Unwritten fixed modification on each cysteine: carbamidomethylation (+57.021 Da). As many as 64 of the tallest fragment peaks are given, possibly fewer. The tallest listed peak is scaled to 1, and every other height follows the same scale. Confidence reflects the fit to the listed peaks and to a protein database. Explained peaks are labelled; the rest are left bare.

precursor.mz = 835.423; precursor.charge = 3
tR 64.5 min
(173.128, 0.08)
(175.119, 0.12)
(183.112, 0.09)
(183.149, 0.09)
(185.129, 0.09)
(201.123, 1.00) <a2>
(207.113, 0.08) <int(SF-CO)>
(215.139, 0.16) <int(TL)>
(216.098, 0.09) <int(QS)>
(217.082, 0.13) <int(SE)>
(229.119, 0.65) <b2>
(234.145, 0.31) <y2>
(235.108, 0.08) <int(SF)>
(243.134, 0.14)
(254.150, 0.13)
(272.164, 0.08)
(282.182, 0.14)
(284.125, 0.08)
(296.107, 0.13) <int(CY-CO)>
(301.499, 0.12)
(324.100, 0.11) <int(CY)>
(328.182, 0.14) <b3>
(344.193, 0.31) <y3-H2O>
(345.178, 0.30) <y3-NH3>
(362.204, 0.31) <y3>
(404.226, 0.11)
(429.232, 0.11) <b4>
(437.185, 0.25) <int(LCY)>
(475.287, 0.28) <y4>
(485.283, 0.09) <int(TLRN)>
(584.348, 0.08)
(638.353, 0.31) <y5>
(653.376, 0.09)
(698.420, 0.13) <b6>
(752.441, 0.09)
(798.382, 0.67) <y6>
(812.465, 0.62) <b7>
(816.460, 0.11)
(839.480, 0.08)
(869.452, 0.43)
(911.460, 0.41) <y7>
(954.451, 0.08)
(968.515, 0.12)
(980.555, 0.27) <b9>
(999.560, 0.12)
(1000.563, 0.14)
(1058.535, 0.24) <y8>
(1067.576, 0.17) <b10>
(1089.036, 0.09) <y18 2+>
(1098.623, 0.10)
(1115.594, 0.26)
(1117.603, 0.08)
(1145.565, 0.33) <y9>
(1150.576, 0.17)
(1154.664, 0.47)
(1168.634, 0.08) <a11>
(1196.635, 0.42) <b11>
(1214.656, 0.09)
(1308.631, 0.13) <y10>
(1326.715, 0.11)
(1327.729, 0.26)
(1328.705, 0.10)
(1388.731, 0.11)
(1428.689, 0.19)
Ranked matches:
1. DLVTLRNPASEYSFLCYLQSK (prob. 99%)
Formula: C112H174N28O35S
Explained intensity: 65%
Backbone bonds with an ion: 16 of 20
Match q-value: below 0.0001
Precursor neutral mass: 2503.247 Da
Stretches of unproven order: D1-L2, L5-R6, P8-A9, S20-K21

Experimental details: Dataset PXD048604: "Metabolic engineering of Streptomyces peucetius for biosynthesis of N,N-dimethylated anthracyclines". Sample origin: Streptomyces peucetius subsp. caesius. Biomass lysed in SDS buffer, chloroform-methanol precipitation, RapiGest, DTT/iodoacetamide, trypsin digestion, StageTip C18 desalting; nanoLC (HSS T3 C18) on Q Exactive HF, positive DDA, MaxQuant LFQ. Protein cleavage by trypsin. The measurements used Q Exactive HF as the mass spectrometer and HCD for fragmentation.